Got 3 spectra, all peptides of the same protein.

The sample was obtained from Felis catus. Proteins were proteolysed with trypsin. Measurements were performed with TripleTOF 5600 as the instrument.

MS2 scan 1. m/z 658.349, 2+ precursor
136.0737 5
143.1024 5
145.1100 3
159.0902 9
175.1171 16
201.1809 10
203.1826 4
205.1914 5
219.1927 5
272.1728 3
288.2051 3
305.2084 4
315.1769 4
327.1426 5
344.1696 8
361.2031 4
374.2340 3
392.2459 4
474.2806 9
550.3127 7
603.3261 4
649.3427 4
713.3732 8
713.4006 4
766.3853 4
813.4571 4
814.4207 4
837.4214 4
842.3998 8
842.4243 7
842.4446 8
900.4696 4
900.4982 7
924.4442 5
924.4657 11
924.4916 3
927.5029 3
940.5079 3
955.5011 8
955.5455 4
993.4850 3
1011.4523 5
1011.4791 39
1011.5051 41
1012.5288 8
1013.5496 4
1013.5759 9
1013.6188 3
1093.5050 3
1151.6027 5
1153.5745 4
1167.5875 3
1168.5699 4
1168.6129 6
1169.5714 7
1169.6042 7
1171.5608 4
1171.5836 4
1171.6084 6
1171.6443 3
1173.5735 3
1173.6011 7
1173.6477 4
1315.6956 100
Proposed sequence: [+304.2054]-SSAYELWR [very high, 99%]
Fragment matches: 175.12: y1, 361.20: y2, 474.28: y3, 603.33: y4, 766.39: y5, 837.42: y6, 924.47: y7, 392.25: b1, 550.31: b3, 713.37: b4, 842.42: b5, 955.50: b6, 344.17: y2-NH3, 814.42: a5, 927.50: a6, 649.34: prec-H2O^2, 1315.70: prec, 136.07: imm Y, 159.09: imm W

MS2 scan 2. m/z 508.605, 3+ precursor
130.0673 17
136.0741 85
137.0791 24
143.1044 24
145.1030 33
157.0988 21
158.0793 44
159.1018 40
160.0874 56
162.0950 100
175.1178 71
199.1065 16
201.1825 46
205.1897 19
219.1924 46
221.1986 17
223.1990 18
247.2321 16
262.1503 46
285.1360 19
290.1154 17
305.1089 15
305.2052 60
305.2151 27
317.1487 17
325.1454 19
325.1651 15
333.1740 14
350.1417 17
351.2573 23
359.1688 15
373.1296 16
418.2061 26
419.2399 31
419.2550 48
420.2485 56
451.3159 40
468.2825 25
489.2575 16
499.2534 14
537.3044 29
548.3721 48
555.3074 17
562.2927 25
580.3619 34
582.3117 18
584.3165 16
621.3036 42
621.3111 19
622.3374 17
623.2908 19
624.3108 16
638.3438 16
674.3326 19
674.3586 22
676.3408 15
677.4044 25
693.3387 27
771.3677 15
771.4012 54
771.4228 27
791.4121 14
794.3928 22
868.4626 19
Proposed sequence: [+304.2054]-YSTPPGEALER [very high, 99%]
Fragment matches: 175.12: y1, 674.36: y6, 771.40: y7, 868.46: y8, 468.28: b1, 555.31: b2, 537.30: b2-H2O, 638.34: b3-H2O, 136.07: imm Y, 305.22: intact tag, 137.08: imm Y+i

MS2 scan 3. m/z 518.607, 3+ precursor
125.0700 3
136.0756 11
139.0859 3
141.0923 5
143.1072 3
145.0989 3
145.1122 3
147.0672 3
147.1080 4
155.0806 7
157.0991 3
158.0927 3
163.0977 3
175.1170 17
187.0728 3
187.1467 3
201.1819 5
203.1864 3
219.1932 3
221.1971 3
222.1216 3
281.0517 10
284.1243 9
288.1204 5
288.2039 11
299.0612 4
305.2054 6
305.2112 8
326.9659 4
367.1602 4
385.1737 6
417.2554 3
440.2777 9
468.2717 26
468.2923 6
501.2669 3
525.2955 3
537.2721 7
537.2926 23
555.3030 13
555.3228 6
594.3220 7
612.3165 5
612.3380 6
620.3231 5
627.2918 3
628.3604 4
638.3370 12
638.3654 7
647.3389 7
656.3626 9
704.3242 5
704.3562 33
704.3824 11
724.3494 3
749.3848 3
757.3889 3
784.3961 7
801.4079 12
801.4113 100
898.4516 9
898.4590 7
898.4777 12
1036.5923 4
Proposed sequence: [+304.2054]-YSTPPGETLER [very high, 99%]
Fragment matches: 175.12: y1, 647.34: y5, 704.36: y6, 801.41: y7, 898.46: y8, 468.27: b1, 555.30: b2, 656.36: b3, 158.09: y1-NH3, 501.27: y4-NH3, 784.40: y7-NH3, 537.29: b2-H2O, 638.34: b3-H2O, 440.28: a1, 628.36: a3, 155.08: internal-PG, 187.07: internal-GE, 284.12: internal-PGE, 288.12: internal-GET, 385.17: internal-PGET, 627.29: internal-PGETLE, 136.08: imm Y, 305.21: intact tag

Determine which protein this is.
Ig-like domain-containing protein (A0ABI8AEZ1).